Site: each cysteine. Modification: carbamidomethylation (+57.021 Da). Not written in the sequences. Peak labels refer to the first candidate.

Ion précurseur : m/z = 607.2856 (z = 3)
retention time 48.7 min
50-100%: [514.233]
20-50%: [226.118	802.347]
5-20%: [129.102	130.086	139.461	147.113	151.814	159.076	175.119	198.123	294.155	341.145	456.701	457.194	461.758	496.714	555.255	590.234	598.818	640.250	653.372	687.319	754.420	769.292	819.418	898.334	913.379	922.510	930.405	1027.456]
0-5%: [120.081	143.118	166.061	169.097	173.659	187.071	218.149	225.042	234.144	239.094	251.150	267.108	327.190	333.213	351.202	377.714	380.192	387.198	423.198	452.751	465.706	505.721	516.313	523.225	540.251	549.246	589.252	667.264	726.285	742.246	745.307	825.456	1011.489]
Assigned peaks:
  129.10 a1
  130.09 y1-17
  147.11 y1
  218.15 y2
  294.16 b2
  327.19 y6^2
  377.71 y7^2
  423.20 b3
  452.75 y9-18^2
  461.76 y9^2
  516.31 y5
  555.26 y15^3
  640.25 b5
  653.37 y6
  745.31 b13^2
  754.42 y7
  769.29 b6
  825.46 y8
  898.33 b7
  922.51 y9
Hits:
* [Carbamyl]-IHEGCEEPATHNALAK [90%]
Monoisotopic mass: 1818.8319 Da
Matched intensity: 24%
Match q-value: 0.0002
Measured neutral mass: 1818.835 Da

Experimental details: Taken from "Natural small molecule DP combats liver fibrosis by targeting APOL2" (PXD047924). This one is from Homo sapiens. The sample: strain: LX-2; material: hepatic stellate cells (live-cell labeling); comparison: 10 µM DP-PT probe versus no-probe control. Digest: trypsin. Mass spectrometer Q Exactive, fragmentation HCD.